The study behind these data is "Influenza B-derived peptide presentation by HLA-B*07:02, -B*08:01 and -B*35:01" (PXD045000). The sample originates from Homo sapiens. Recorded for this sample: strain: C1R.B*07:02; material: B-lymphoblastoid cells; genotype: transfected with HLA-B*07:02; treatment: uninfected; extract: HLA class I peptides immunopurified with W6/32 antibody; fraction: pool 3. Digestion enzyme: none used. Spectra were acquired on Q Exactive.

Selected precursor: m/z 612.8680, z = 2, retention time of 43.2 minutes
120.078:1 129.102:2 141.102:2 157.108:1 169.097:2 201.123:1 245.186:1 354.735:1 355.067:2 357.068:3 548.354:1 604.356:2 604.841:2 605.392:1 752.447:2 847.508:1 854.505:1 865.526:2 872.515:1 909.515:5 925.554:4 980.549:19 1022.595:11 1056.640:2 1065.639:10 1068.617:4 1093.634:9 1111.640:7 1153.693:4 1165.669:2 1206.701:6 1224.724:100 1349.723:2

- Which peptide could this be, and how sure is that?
  APAIRDKLDIL
Conf.: 99%

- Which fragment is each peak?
  245.19 y2; 872.52 y7; 1056.64 y9; 1153.69 y10; 169.10 b2; 752.45 b7; 865.53 b8; 980.55 b9; 1093.63 b10; 854.51 y7-H2O; 847.51 b8-H2O; 141.10 a2; 1065.64 a10; 604.36 precursor-NH3^2; 1224.72 precursor

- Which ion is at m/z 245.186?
  mz=245.186; ion=y2; description=the last 2 residues (IL), charge 1+

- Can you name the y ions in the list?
  y2, y7, y9 and y10.

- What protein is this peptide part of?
  ATP-dependent RNA helicase DDX24 (DDX24, Q9GZR7), residues 224 to 234.